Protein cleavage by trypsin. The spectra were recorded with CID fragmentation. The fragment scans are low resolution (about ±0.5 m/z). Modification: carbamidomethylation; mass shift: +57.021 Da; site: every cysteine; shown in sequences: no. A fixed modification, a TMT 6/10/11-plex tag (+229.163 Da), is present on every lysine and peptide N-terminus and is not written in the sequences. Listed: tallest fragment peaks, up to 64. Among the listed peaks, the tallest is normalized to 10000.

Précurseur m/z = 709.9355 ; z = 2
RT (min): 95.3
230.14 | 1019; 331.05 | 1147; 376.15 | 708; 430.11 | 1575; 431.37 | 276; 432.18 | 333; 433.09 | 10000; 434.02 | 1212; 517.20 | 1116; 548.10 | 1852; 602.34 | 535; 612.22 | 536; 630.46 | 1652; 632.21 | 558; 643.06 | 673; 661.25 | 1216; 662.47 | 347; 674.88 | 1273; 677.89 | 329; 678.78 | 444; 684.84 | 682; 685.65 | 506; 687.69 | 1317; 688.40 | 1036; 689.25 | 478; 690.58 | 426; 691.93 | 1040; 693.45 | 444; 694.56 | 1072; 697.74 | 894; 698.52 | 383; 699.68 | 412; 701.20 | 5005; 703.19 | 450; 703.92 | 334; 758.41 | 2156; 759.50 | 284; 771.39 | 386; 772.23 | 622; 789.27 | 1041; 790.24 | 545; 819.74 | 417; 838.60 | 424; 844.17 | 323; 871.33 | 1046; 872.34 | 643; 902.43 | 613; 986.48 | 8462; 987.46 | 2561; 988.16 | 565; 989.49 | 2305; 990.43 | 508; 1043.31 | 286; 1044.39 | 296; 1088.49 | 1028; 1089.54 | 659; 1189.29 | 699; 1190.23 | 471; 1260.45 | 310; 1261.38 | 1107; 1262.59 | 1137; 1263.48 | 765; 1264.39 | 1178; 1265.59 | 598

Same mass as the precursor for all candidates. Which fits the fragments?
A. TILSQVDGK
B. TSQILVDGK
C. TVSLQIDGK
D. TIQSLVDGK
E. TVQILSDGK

Choice C, TVSLQIDGK. Ion types: b and y; matched: 10 for A, 9 for B, 16 for C, 9 for D and 11 for E.

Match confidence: 0.99
Ion assignments: b1 331.05 | y1 376.15 | b2 430.11 | y2 433.09 | y2 13C 434.02 | b3 517.20 | y3 548.10 | a4 602.34 | b4-18 612.22 | b4 630.46 | y4 661.25 | parent-18(2+) 701.20 | b5 758.41 | b5 13C 759.50 | y5-18 771.39 | y5-17 772.23 | y5 789.27 | y5 13C 790.24 | b6 871.33 | b6 13C 872.34 | y6 902.43 | b7 986.48 | b7 13C 987.46 | y7 989.49 | y7 13C 990.43 | b8 1043.31 | y8 1088.49 | y8 13C 1089.54